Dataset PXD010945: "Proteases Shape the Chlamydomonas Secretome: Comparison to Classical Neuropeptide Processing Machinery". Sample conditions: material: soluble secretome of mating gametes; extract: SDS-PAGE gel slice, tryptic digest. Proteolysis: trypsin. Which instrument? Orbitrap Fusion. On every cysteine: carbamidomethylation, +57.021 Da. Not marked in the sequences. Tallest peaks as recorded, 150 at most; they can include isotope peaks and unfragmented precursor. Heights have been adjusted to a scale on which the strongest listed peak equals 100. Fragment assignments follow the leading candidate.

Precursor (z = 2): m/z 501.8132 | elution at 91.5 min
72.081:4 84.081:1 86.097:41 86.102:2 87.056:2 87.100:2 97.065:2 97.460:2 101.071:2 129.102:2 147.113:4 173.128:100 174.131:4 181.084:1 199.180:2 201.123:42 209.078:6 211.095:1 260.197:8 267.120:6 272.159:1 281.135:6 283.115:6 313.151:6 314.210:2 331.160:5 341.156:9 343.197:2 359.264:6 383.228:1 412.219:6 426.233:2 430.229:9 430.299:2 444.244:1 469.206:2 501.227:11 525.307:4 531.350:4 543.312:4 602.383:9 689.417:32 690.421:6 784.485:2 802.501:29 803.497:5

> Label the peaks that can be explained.
147.113 is y1 +K, 260.197 is y2 +L, 359.264 is y3 +V, 430.299 is y4 +A, 531.350 is y5 +T, 602.383 is y6 +A, 689.417 is y7 +S, 802.501 is y8 +L, 201.123 is b2 +SL, 314.210 is b3 +L, 129.102 is y1-H2O, 784.485 is y8-H2O, 383.228 is b4-H2O, 173.128 is a2, 272.159 is int. LSA, 331.160 is int. SATA, 343.197 is int. ATAV, 72.081 is imm V, 84.081 is imm K-NH3, 86.097 is imm L/I, 87.100 is imm L/I 13C, 174.131 is a2 13C, 690.421 is y7 13C

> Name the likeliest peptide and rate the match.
{"SLLSATAVLK": "secure"}